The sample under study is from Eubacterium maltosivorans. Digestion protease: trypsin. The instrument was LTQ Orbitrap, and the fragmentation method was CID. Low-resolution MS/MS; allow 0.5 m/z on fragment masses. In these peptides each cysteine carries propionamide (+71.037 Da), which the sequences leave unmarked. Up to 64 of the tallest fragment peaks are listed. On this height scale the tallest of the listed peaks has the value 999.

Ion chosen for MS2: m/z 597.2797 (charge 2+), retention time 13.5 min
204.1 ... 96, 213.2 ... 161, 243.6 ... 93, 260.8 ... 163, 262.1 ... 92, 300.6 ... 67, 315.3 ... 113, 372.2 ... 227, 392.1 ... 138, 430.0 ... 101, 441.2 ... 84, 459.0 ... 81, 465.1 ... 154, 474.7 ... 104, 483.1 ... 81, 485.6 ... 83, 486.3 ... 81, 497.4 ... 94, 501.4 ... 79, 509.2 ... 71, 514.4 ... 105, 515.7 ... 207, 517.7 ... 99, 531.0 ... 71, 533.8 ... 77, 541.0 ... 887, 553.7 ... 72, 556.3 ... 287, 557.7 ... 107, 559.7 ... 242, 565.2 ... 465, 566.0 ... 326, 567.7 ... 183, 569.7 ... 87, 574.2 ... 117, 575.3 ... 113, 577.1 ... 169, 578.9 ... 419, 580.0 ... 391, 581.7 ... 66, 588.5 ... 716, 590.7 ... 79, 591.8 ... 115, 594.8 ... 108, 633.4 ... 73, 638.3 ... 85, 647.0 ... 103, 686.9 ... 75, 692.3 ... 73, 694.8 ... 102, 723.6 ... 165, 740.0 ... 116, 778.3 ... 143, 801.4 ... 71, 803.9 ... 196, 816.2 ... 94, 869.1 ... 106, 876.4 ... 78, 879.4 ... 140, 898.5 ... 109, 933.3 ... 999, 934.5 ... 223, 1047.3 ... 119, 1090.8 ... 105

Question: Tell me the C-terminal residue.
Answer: Lysine, i.e. K.

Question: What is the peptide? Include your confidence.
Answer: IM(+15.99)GM(+15.99)EPIEGGK
ID confidence: almost certain

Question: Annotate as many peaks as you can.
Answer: {"204.1": "y(2)", "300.6": "y(6) 2+", "876.4": "y(8)", "933.3": "y(9)", "541.0": "y(10) 2+", "465.1": "b(4)", "1047.3": "b(10)", "260.8": "y(3) or b(2)", "588.5": "precursor-H2O 2+", "934.5": "y(9) M+1"}

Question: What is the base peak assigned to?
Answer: Ion: y(9). m/z: 933.3. Corresponds to the last 9 residues (GMEPIEGGK), charge 1+.

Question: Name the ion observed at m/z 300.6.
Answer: It is y(6) 2+ at m/z 300.6: the last 6 residues (PIEGGK), charge 2+.

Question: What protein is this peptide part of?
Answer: Elongation factor G (fusA, A0A4P9CBN8), residues 626 to 636.